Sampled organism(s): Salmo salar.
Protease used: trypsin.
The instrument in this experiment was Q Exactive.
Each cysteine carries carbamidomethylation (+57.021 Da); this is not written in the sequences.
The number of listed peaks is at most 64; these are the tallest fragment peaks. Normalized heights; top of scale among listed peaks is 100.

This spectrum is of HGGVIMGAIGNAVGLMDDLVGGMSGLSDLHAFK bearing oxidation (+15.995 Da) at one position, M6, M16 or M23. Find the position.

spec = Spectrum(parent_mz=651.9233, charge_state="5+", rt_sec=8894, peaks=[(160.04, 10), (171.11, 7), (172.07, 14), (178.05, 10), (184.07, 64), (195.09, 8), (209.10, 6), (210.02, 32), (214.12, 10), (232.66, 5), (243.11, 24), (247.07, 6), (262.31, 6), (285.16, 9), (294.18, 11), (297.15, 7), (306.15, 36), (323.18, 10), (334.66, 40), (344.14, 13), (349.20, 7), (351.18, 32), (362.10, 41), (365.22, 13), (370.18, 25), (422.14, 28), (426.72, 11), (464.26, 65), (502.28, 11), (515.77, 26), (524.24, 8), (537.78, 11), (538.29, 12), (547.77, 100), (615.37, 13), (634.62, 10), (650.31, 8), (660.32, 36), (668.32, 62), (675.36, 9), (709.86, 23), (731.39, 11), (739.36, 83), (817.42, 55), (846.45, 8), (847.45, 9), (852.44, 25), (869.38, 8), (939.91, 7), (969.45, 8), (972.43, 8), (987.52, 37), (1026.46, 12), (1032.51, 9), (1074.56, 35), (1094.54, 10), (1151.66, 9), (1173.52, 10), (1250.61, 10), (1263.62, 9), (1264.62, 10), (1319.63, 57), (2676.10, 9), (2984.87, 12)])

The site turns out to be M6: HGGVIM[Oxidation]GAIGNAVGLMDDLVGGMSGLSDLHAFK. ion(s): b7 2+ at 334.66, b12 2+ at 547.77 and b7 at 668.32 | fits: M6 | does not fit: M16. ion(s): b12 2+ at 547.77, b8 at 739.36 and y13 at 1319.63 | fits: M6 | does not fit: M23.

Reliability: 0.99
Assignments: {"internal IG": 171.11, "internal GN": 172.07, "b2": 195.09, "internal HA": 209.10, "internal GGV": 214.12, "internal GNA": 243.11, "internal MD": 247.07, "internal IGN": 285.16, "y2": 294.18, "b6 2+": 306.15, "a4": 323.18, "b7 2+": 334.66, "internal DDL": 344.14, "b4": 351.18, "internal MDD": 362.10, "y3": 365.22, "b8 2+": 370.18, "b9 2+": 426.72, "b5": 464.26, "y4": 502.28, "y10 2+": 537.78, "y10 2+ iso1": 538.29, "b12 2+": 547.77, "y5": 615.37, "b7-H2O": 650.31, "y13 2+": 660.32, "b7": 668.32, "b8-CH4SO": 675.36, "y14 2+": 709.86, "b8": 739.36, "y7": 817.42, "b9": 852.44, "y9": 987.52, "y10": 1074.56, "b12": 1094.54, "y25-NH3 2+": 1250.61, "b27 2+": 1263.62, "y13": 1319.63}